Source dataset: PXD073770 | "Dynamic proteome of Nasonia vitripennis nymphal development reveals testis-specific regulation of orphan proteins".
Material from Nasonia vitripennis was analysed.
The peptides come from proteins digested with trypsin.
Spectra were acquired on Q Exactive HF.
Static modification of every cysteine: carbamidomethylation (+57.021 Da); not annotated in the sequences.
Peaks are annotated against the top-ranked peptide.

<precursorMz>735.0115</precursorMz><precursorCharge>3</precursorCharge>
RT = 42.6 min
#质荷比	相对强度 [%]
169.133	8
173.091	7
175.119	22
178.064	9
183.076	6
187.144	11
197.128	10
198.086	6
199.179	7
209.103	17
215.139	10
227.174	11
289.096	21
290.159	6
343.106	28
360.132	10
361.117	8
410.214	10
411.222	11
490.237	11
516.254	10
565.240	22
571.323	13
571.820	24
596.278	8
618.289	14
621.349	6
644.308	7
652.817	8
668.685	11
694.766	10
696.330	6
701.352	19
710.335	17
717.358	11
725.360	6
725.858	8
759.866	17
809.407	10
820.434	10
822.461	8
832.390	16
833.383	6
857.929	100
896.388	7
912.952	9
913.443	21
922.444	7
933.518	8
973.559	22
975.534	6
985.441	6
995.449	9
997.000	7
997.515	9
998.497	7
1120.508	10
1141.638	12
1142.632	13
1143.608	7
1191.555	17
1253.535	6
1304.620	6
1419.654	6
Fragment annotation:
y1+ +R	175.119
y5+	490.237
y6+ +Q	618.289
y7+ +V	717.358
y8+ +D	832.390
y10+ +CK	1120.508
y11+ +A	1191.555
y11++	596.278
y12+ +I	1304.620
y12++	652.817
y13+ +D	1419.654
y13++	710.335
y14++ +V	759.866
y15++ +V	809.407
y16++ +P	857.929
b3+ +EAC	361.117
y12-NH3++	644.308
y17-H2O++	912.952
y17-NH3++	913.443
b2-H2O+	183.076
b3-H2O+	343.106
b9-NH3+	995.449
a2+	173.091
int(PV-CO)	169.133
int(PV)	197.128
int(CQ)	289.096
int(ACQ)	360.132
int(PVVD)	411.222
Match: EACQPVVDIACKDVQGGNSR
Reliability: secure
Error: -1.4 ppm
Share of listed intensity explained: 54%
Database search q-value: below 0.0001
Source protein: Golgi apparatus protein 1 (A0A7M7H793)
Location: 465-484
Organism: Nasonia vitripennis
Measured neutral mass: 2202.013 Da
Stretches of unproven order: E1-C3, C11-K12, G16-S19